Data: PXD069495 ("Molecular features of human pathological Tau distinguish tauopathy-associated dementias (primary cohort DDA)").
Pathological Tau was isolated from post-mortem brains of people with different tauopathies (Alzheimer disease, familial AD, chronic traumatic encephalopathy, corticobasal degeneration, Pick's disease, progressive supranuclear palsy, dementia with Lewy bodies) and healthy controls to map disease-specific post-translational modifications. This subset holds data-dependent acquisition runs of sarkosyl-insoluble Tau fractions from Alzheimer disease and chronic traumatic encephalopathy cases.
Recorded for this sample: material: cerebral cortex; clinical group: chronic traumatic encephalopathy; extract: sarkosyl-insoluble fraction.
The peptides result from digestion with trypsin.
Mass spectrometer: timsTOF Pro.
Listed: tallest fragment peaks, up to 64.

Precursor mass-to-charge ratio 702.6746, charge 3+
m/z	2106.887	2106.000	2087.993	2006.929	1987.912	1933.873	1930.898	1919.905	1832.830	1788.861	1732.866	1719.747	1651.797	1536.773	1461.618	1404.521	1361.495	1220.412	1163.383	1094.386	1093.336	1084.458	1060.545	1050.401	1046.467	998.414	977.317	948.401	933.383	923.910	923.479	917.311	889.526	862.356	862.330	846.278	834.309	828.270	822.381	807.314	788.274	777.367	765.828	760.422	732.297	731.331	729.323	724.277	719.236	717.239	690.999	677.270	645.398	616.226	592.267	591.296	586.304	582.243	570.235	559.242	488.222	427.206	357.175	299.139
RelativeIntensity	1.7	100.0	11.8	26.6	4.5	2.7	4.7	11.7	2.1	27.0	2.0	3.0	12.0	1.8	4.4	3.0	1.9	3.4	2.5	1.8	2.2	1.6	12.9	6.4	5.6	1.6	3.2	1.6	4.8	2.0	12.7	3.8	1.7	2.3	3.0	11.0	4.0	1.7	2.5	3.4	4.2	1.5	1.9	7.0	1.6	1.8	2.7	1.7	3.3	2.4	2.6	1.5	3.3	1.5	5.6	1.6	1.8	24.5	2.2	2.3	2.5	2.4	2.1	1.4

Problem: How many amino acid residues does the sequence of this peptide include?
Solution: The peptide is 17 residues long.

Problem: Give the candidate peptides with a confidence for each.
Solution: VSMHDYEALHYDKEQLK
Confidence: high

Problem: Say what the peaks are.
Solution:
y5 645.398
y6 +D 760.422
y7 +Y 923.479
y8 +H 1060.545
y12 1536.773
y13 +D 1651.797
y14 +H 1788.861
y15 +M 1919.905
y16 +S 2006.929
b5 570.235
b8 +YEA 933.383
b9 +L 1046.467
b10(2+) +H 592.267
b12 +YD 1461.618
b15(2+) +KEQ 923.910
parent 2106.000

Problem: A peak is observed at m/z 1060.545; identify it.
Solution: Ion y8 is the peak at m/z 1060.545: the last 8 residues (HYDKEQLK), charge 1+.

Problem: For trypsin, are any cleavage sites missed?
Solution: Missed cleavages: 1; C-terminal to K13.

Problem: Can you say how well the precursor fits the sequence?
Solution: The error is +6.3 ppm relative to the theoretical m/z of 702.6702.